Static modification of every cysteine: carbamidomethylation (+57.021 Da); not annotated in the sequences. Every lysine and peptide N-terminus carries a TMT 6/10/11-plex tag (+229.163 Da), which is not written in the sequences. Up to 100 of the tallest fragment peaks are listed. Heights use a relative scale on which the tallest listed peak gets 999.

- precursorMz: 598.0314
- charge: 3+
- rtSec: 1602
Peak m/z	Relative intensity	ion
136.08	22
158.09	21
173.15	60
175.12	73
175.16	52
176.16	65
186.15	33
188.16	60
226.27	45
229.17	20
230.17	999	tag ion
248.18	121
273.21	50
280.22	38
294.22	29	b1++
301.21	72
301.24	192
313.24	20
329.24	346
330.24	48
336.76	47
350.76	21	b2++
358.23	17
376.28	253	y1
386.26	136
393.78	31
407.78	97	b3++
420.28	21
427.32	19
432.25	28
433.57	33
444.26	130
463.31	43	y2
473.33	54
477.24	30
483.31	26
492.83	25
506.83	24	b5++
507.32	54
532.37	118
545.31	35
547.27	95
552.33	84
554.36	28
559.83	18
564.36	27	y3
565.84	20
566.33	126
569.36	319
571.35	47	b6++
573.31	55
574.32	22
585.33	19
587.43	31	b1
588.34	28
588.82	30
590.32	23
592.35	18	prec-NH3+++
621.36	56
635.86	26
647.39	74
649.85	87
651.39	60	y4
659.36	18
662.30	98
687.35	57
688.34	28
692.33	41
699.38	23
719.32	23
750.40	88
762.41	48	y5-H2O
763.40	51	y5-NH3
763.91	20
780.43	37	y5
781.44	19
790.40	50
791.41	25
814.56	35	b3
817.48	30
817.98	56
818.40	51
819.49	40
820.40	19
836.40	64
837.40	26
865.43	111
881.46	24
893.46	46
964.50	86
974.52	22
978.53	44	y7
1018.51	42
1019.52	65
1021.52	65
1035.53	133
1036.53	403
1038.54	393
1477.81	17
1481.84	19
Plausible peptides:
1. KINPTESTSK [90%]
Modified residues: only the fixed ones | Molecular formula: C70[13C]12H141N16[15N]3O24 | Bonds covered: 8 of 9 | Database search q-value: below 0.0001 | Taxon: Homo sapiens | Order taken from the database: P4-T5

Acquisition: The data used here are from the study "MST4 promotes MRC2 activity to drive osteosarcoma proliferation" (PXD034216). Organism(s): Homo sapiens. Sample conditions: strain: SaOS-2; material: osteosarcoma cells; tmt mix: MST4 overexpression and empty vector control, three replicates each. Proteolysis was carried out with trypsin. Mass spectrometer Orbitrap Fusion, fragmentation HCD.